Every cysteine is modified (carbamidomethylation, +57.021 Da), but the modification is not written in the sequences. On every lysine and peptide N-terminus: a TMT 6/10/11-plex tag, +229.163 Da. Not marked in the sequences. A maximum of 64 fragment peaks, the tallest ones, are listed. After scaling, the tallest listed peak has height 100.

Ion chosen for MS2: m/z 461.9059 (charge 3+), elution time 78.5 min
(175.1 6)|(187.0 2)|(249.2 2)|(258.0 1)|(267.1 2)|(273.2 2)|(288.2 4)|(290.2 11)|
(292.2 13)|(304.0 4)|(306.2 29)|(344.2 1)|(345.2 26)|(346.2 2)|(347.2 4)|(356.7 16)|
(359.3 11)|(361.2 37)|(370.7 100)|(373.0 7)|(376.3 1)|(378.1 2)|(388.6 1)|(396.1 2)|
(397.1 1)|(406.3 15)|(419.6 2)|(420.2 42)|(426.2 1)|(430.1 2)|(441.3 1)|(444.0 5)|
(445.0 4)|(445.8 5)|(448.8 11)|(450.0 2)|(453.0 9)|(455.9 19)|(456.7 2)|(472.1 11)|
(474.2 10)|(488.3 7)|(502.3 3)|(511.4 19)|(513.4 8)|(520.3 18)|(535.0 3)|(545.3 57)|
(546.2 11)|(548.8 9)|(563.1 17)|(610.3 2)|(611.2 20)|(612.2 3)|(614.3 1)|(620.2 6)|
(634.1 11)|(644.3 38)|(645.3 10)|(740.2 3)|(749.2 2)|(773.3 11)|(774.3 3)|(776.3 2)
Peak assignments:
175.1 → y1
288.2 → y2
359.3 → y3
488.3 → y4
545.3 → y5
644.3 → y6
773.3 → y7
520.3 → y9(2+)
345.2 → b1
474.2 → b2
611.2 → b3
306.2 → b3(2+)
740.2 → b4
370.7 → b4(2+)
420.2 → b5(2+)
448.8 → b6(2+)
513.4 → b7(2+)
548.8 → b8(2+)
511.4 → y9-18(2+)
546.2 → y5+i
612.2 → b3+i
645.3 → y6+i
774.3 → y7+i
Assignment: N(deam)EHEVGEAIR
Estimated confidence: firm, 99%
Other candidates: none found
Formula: C55[13C]4H95N16[15N]O21 | Error: -2.5 ppm | Bond coverage: 9 of 9 | Species: Rattus norvegicus | Measured neutral mass: 1382.696 Da

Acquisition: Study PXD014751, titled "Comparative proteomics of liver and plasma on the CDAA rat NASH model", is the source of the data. Organism(s): Rattus norvegicus. Conditions of this sample: strain: Han Wistar (RjHan:WI); time: 12 weeks on diet; diet: CDAA and CSAA animals mixed in one TMT plex. Protease: trypsin. Data were collected with CID fragmentation on Orbitrap Fusion Lumos. Low-resolution MS/MS; allow 0.5 m/z on fragment masses.